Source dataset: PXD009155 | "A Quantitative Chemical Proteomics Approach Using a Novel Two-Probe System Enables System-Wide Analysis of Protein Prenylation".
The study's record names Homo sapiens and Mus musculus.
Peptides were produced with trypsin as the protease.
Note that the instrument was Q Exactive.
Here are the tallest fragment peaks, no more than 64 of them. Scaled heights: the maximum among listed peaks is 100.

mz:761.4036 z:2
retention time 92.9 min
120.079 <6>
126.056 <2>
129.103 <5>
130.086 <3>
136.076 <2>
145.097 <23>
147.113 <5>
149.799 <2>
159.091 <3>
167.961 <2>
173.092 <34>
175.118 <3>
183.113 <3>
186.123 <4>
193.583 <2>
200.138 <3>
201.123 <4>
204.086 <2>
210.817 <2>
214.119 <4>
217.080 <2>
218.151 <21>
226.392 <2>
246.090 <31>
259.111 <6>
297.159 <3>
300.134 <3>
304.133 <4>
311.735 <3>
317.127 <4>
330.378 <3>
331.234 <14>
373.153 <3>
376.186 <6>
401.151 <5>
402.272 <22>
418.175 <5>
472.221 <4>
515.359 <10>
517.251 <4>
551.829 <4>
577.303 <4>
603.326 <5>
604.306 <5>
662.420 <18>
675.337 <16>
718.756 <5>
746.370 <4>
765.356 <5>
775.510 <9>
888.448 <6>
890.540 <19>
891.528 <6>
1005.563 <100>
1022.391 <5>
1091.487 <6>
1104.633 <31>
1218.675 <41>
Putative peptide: TAMNVN(+0.98)DLFLAIAK
Match confidence: 0.98
Alternatives: -
Modified residues: deamidation on N6; Chemical formula: C68H112N16O21S; Bond coverage: 12 of 13; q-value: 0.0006; Observed mass: 1520.793 Da
Interpreted peaks: 147.113 [y1] | 218.151 [y2] | 331.234 [y3] | 402.272 [y4] | 515.359 [y5] | 662.420 [y6] | 775.510 [y7] | 890.540 [y8] | 1005.563 [y9] | 1104.633 [y10] | 1218.675 [y11] | 173.092 [b2] | 304.133 [b3] | 418.175 [b4] | 129.103 [y1-18] | 130.086 [y1-17] | 200.138 [y2-18] | 201.123 [y2-17] | 401.151 [b4-17] | 145.097 [a2] | 186.123 [int NV-28] | 214.119 [int NV] | 246.090 [int MN] | 317.127 [int AMN] | 376.186 [int DLF] | 120.079 [imm F]